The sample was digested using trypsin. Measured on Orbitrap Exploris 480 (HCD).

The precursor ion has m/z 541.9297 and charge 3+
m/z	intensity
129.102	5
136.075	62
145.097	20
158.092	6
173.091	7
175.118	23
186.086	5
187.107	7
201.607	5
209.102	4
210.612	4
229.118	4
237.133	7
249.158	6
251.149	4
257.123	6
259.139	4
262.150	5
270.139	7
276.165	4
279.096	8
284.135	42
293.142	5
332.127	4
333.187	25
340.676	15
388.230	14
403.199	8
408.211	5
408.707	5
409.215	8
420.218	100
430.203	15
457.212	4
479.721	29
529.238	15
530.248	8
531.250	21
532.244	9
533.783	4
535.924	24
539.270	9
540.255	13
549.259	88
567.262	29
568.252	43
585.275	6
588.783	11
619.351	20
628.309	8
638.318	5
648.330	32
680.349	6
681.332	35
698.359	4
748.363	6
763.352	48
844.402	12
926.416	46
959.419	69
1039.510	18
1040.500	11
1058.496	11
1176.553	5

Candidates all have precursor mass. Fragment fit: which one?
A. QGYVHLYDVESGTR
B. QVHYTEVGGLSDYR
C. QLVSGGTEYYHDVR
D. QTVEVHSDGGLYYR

Answer: A
Matched b and y ion counts: 18 for A, 2 for B, 2 for C and 2 for D.

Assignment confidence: confident
Fragment annotation: 136.08: imm. Y, 158.09: a2, 175.12: y1, 186.09: b2, 201.61: y4-H2O 2+, 210.61: y4 2+, 229.12: internal VE, 237.13: internal VH, 251.15: internal HL, 259.14: y2-NH3, 276.17: y2, 279.10: internal YD, 284.14: b5-H2O 2+, 293.14: b5 2+, 332.13: b3-NH3, 333.19: y3, 340.68: b6-H2O 2+, 420.22: y4, 430.20: b4-H2O, 479.72: b8-H2O 2+, 529.24: internal HLYD, 531.25: y5-H2O, 535.92: parent-H2O 3+, 549.26: y5, 567.26: b5-H2O, 568.25: b5-NH3, 585.28: b5, 588.78: y10 2+, 638.32: y11 2+, 648.33: y6, 680.35: b6-H2O, 681.33: b6-NH3, 698.36: b6, 748.36: y13 2+, 763.35: y7, 844.40: b7-NH3, 926.42: y8, 959.42: b8-NH3, 1039.51: y9, 1058.50: b9-NH3, 1176.55: y10